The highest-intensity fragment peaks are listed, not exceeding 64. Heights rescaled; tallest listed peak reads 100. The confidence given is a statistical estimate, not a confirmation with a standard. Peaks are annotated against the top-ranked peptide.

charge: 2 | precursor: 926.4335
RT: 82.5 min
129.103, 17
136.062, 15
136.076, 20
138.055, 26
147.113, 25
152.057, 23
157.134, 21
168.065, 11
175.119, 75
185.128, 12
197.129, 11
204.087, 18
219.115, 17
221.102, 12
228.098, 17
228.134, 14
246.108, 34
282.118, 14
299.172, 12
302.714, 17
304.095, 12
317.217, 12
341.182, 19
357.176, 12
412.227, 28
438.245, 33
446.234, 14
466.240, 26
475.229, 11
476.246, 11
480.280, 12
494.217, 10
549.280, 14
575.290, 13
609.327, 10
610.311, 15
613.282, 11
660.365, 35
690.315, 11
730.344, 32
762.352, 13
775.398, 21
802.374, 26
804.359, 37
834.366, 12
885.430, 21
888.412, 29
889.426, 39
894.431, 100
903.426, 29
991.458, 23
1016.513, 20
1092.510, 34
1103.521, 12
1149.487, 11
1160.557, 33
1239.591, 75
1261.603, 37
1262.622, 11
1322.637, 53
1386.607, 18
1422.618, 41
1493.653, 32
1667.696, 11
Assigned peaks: y1 +R at 175.119, y4 +SVD at 476.246, y6 +AL at 660.365, y7 +D at 775.398, y9 +TD at 991.458, y10 +T at 1092.510, y11 +F at 1239.591, y12 +M[Oxidation] at 1386.607, y13 2+ +H at 762.352, y15 2+ +SG at 834.366, b2 +AI at 185.128, b5 +SGH at 466.240, b6 +M[Oxidation] at 613.282, y13-CH4SO 2+ at 730.344, y15-CH4SO 2+ at 802.374, b6-CH4SO at 549.280, a2 at 157.134, a5 at 438.245, prec-CH4SO 2+ at 894.431, SGH internal at 282.118
Sequences that fit:
#1 AISGHM[Oxidation]FTTDDALSVDR	99%
Error: +3.0 ppm | Explained intensity: 40% | Cleavages seen: 10 of 16 | Order not fixed by the main ion series: A1-I2, S3-G4, T9-D10, A12-L13, S14-D16

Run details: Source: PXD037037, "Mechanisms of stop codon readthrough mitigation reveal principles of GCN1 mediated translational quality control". Species in the dataset: Caenorhabditis elegans and Homo sapiens. Protease: trypsin. MS/MS on Q Exactive HF, fragmentation by HCD.